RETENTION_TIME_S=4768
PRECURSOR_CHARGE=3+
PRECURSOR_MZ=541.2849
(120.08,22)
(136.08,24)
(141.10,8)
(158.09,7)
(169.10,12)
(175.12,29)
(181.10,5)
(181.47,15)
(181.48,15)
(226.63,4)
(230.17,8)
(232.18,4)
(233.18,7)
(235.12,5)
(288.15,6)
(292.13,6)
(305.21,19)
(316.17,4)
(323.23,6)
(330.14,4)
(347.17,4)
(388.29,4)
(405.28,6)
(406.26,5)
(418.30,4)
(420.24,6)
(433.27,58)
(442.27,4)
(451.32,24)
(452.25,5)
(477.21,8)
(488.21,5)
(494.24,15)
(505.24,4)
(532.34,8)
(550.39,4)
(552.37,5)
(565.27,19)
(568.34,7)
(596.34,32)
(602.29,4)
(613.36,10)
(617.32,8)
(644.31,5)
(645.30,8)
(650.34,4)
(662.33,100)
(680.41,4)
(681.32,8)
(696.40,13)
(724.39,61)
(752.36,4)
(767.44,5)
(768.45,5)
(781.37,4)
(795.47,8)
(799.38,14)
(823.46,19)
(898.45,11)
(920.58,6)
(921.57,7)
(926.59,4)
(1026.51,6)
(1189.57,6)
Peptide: (tmtpro)-QYQVHPAFGDR - secure, 99%
Formula: C67[13C]7H109N19[15N]2O20; Precursor mass error: -0.3 ppm; Matched intensity: 73%; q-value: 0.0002; Taxon: Mus musculus; Observed mass: 1620.833 Da; Order not fixed by the main ion series: G9-D10
Assignments: 120.08 -> Imm-F | 136.08 -> Imm-Y | 141.10 -> int. PA-CO | 158.09 -> y1-NH3 | 169.10 -> int. PA | 175.12 -> y1 | 235.12 -> int. HP | 292.13 -> int. YQ | 305.21 -> tag ion | 316.17 -> int. PAF | 330.14 -> y3-NH3 | 347.17 -> y3 | 405.28 -> a1 | 433.27 -> b1 | 477.21 -> y4-NH3 | 488.21 -> int. PAFGD | 494.24 -> y4 | 505.24 -> y9-NH3++ | 565.27 -> y5 | 568.34 -> a2 | 596.34 -> b2 | 644.31 -> y6-H2O | 645.30 -> y6-NH3 | 662.33 -> y6 | 696.40 -> a3 | 724.39 -> b3 | 781.37 -> y7-H2O | 795.47 -> a4 | 799.38 -> y7 | 823.46 -> b4 | 898.45 -> y8 | 1026.51 -> y9 | 1189.57 -> y10

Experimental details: Species in the dataset: Homo sapiens and Mus musculus. Conditions of this sample: run type: fraction series; material: hippocampus; tmt channels: wild type and Crbn knockout mice (4 each); fraction: 4. Cleavage enzyme: trypsin. Instrument = Orbitrap Eclipse; fragmentation = HCD.